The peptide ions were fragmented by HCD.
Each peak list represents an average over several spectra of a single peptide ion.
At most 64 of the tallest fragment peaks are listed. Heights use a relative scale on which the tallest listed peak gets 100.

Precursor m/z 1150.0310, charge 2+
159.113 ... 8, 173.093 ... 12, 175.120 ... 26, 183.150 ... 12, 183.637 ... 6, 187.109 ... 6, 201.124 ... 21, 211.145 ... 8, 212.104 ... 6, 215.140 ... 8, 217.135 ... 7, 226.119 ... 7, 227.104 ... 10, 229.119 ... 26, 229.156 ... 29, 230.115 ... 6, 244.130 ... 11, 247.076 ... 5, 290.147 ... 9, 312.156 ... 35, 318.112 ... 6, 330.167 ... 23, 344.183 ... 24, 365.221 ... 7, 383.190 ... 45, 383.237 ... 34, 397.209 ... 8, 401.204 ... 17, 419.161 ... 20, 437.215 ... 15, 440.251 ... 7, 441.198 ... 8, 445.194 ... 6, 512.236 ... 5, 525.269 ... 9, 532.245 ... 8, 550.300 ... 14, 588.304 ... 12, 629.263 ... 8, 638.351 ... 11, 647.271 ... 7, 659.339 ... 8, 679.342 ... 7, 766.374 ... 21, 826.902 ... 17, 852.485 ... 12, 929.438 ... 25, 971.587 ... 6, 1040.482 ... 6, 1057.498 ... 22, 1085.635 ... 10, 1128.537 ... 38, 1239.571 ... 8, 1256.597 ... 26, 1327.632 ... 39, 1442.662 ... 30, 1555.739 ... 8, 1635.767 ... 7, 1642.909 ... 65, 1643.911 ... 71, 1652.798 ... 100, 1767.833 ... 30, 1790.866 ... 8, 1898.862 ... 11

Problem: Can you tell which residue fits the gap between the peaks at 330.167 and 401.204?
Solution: The residue matching the gap of 71.037 is alanine (A), residue mass 71.037.

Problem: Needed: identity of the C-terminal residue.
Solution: Arginine, written R.

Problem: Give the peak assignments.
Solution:
* 175.12 = y1 +R
* 290.15 = y2 +D
* 437.22 = y3 +F
* 550.30 = y4 +L
* 679.34 = y5 +E
* 766.37 = y6 +S
* 929.44 = y7 +Y
* 1057.50 = y8 +Q
* 1128.54 = y9 +A
* 1256.60 = y10 +Q
* 1327.63 = y11 +A
* 1442.66 = y12 +D
* 1555.74 = y13 +L
* 1652.80 = y14 +P
* 826.90 = y14^2
* 1767.83 = y15 +D
* 1898.86 = y16 +M
* 229.12 = b2 +DL
* 330.17 = b3 +T
* 401.20 = b4 +A
* 532.25 = b5 +M
* 647.27 = b6 +D
* 1239.57 = y10-NH3
* 1635.77 = y14-NH3
* 312.16 = b3-H2O
* 383.19 = b4-H2O
* 629.26 = b6-H2O
* 201.12 = a2
* 173.09 = internal-TA
* 183.15 = internal-PL-CO
* 211.15 = internal-PL
* 215.14 = internal-LT
* 247.08 = internal-MD
* 318.11 = internal-AMD
* 397.21 = internal-PLDA
* 419.16 = internal-TAMD
* 441.20 = internal-DPLD
* 525.27 = internal-PLDAQ

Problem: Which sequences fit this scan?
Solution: DLTAMDPLDAQAQYSELFDR
Posterior probability: 99%